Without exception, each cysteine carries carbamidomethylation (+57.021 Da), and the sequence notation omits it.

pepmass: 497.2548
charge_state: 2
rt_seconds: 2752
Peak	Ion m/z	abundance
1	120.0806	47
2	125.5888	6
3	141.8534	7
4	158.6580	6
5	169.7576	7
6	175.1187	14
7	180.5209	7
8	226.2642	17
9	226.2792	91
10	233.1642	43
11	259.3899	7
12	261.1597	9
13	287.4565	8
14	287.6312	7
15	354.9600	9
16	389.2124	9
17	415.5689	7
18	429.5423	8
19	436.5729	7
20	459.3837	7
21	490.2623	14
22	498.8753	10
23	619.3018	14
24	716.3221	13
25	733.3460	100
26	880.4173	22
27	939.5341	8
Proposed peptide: LFNETVDR
Estimated probability: 0.99
Calculated monoisotopic mass: 992.4927 Da; Error: +2.4 ppm; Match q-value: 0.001; Order taken from the database: V6-D7
Ions assigned:
mz,ion
120.0806,imm. F
175.1187,y1
233.1642,a2
261.1597,b2
389.2124,y3
490.2623,y4
619.3018,y5
716.3221,y6-NH3
733.3460,y6
880.4173,y7

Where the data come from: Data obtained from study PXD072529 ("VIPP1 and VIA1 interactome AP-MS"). Species in the dataset: Synechocystis sp. PCC 6803 and Chlamydomonas reinhardtii. Recorded for this sample: extract: co-immunoprecipitation eluate, in-gel trypsin digest. Enzyme: trypsin. Fragmentation technique: HCD.